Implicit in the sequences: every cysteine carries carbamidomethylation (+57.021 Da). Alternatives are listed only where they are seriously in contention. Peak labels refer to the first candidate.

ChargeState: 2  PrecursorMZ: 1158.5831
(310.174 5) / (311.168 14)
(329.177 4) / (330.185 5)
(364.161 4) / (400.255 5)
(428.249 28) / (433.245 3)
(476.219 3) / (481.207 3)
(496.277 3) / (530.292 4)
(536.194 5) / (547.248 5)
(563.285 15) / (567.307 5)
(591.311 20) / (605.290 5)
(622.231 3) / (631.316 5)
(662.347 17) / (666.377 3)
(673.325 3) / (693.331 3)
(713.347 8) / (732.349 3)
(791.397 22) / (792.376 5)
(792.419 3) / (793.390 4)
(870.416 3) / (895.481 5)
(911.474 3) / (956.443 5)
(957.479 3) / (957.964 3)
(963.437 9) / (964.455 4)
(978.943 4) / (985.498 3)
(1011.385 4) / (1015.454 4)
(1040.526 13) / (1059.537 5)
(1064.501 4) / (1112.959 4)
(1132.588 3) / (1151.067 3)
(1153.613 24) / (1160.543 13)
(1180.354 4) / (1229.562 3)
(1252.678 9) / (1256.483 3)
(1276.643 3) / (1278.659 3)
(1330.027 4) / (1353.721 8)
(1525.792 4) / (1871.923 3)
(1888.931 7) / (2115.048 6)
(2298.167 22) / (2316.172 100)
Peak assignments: 310.174 [y2]; 496.277 [y4]; 567.307 [y5]; 666.377 [y6]; 911.474 [y9]; 1040.526 [y10]; 1153.613 [y11]; 1252.678 [y12]; 1353.721 [y13]; 1525.792 [y15]; 1888.931 [y18]; 329.177 [b3]; 428.249 [b4]; 591.311 [b5]; 662.347 [b6]; 791.397 [b7]; 963.437 [b9]; 1064.501 [b10]; 1276.643 [b12]; 1871.923 [y18-NH3]; 985.498 [y19-H2O 2+]; 311.168 [b3-H2O]; 400.255 [a4]
Best hit: VTQVYAEN(+0.98)GTVLQ(+0.98)GSTVASVYK
Certainty: strong, 90%
Runners-up: -
PTMs: deamidation on N8 and deamidation on Q13 | Calculated monoisotopic mass: 2315.1533 Da | Share of listed intensity explained: 42% | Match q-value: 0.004 | Source protein: Serum paraoxonase/arylesterase 1 (PON1, P27169) | Precursor neutral mass: 2315.152 Da | Residues whose order the peaks leave open: V1-Q3, N8-G9, G14-T16, S19-V20, Y21-K22

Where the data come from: Organism of origin: Homo sapiens. The digestion used trypsin. Measured on timsTOF Pro. These are deconvoluted peaks, so an ion of higher charge, the precursor included, can appear at its 1+ m/z.